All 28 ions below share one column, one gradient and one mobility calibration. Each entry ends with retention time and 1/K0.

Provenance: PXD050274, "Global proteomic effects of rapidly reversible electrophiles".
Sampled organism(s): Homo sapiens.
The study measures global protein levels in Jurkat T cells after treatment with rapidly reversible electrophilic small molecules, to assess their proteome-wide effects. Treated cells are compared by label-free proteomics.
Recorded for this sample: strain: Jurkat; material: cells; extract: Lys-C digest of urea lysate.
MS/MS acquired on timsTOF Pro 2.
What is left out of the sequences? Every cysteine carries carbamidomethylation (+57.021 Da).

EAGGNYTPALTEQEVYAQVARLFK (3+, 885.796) RT 49.1 min; 1/K0 = 1.086
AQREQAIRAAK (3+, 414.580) RT 11.6 min; 1/K0 = 0.718
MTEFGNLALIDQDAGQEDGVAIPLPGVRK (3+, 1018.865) RT 44.1 min; 1/K0 = 1.008
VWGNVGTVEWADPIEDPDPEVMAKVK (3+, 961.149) RT 42.0 min; 1/K0 = 1.019
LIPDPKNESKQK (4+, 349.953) RT 16.4 min; 1/K0 = 0.719
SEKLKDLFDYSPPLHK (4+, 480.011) RT 31.7 min; 1/K0 = 0.784
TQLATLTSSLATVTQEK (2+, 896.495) RT 38.7 min; 1/K0 = 1.203
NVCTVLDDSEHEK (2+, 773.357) RT 23.6 min; 1/K0 = 1.045
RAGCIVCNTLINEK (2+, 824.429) RT 26.4 min; 1/K0 = 1.065
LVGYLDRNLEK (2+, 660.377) RT 27.1 min; 1/K0 = 0.990
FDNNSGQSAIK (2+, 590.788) RT 18.2 min; 1/K0 = 0.899
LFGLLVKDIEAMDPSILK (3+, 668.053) RT 50.5 min; 1/K0 = 0.926
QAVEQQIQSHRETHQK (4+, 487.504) RT 14.8 min; 1/K0 = 0.741
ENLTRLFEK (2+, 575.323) RT 29.9 min; 1/K0 = 0.902
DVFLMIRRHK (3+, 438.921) RT 39.5 min; 1/K0 = 0.722
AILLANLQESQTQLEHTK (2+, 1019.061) RT 33.9 min; 1/K0 = 1.253
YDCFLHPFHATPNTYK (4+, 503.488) RT 29.7 min; 1/K0 = 0.829
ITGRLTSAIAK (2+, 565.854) RT 21.8 min; 1/K0 = 0.938
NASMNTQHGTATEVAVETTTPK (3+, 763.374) RT 23.0 min; 1/K0 = 1.037
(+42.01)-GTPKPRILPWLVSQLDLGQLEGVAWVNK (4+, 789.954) RT 53.0 min; 1/K0 = 1.029
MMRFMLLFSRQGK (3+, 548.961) RT 37.6 min; 1/K0 = 0.844
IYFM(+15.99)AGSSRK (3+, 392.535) RT 20.7 min; 1/K0 = 0.718
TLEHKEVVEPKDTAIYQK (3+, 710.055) RT 20.9 min; 1/K0 = 0.912
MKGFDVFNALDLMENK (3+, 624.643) RT 46.2 min; 1/K0 = 0.827
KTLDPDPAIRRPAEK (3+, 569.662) RT 18.4 min; 1/K0 = 0.848
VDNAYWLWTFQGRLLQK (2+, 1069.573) RT 45.1 min; 1/K0 = 1.271
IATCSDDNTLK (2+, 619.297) RT 18.7 min; 1/K0 = 0.909
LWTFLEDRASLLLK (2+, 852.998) RT 44.9 min; 1/K0 = 1.156